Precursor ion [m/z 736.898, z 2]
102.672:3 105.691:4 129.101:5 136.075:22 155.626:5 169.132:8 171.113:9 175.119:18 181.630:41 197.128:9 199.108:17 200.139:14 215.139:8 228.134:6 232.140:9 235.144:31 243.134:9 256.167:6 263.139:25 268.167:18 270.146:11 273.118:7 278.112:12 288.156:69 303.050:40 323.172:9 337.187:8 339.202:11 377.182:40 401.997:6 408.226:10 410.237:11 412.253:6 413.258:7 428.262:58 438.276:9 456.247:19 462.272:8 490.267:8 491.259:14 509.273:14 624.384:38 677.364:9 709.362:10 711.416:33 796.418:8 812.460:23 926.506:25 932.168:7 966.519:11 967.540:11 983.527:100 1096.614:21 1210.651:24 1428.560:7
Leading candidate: VYNLGNTSPVPVGR, 99%
Modifications: none
Chemical formula: C65H105N19O20
Organism: Arabidopsis thaliana
Neutral mass: 1471.781 Da
Stretches of unproven order: V1-Y2, P9-V10, P11-V12
Peak identities:
136.075: Imm-Y
169.132: int PV-CO
171.113: int LG
175.119: y(1)
197.128: int PV
200.139: int NL-CO
228.134: int NL
232.140: y(2)
235.144: a(2)
263.139: b(2)
273.118: int GNT
278.112: int YN
377.182: b(3)
428.262: y(4)
462.272: a(4)
490.267: b(4)
624.384: y(6)
711.416: y(7)
812.460: y(8)
926.506: y(9)
983.527: y(10)
1096.614: y(11)
1210.651: y(12)

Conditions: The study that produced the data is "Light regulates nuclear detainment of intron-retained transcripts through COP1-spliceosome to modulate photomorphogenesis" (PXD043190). Sampled organism(s): Arabidopsis thaliana. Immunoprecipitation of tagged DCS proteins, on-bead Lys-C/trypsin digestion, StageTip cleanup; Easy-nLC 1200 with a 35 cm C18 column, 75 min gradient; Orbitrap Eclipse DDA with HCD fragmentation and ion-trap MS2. Experimental condition: genotype: DCS3 overexpression (HA tag); treatment: immunoprecipitation bait DCS3 (HA tag). Proteins were cut into peptides with trypsin. Fragmentation mode: HCD.